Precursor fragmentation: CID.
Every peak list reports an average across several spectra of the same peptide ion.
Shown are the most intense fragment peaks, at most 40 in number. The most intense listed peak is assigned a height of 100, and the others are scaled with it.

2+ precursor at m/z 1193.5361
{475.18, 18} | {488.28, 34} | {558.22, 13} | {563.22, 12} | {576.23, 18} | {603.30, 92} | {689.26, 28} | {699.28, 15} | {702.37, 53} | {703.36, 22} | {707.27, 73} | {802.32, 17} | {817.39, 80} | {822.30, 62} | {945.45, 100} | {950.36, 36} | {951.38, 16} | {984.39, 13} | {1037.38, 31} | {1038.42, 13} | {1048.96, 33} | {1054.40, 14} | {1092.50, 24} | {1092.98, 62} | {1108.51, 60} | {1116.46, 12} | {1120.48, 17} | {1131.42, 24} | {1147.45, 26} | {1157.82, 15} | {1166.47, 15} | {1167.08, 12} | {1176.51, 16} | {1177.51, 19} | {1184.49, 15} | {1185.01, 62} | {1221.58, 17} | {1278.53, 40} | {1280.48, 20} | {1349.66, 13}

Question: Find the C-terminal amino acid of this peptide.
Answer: K, lysine.

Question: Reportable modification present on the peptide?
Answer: None.

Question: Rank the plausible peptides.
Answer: {"AMSGQTMDQSQLYQDVDNVQK": "99%"}

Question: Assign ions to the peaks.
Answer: 945.45 -> y(8); 603.30 -> y(5); 817.39 -> y(7); 707.27 -> b(7); 822.30 -> b(8); 1185.01 -> precursor-NH3(2+); 1108.51 -> y(9); 702.37 -> y(6); 1278.53 -> b(12); 950.36 -> b(9); 488.28 -> y(4); 1048.96 -> y(18)(2+); 1037.38 -> b(10); 689.26 -> b(7)-H2O; 1147.45 -> b(11)-H2O; 1092.50 -> y(19)(2+); 703.36 -> y(6)+i; 576.23 -> b(6); 475.18 -> b(5); 1221.58 -> y(10); 1184.49 -> precursor-H2O(2+); 558.22 -> b(6)-H2O; 1349.66 -> y(11)

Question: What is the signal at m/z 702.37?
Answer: Peak at m/z 702.37, assigned y(6): the last 6 residues (VDNVQK), charge 1+.

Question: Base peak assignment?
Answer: mz=945.45; ion=y(8); description=the last 8 residues (QDVDNVQK), charge 1+

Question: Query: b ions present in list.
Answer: b5, b6, b7, b8, b9, b10 and b12.

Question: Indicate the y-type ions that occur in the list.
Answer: y4, y5, y6, y7, y8, y9, y10, y11, y18 and y19.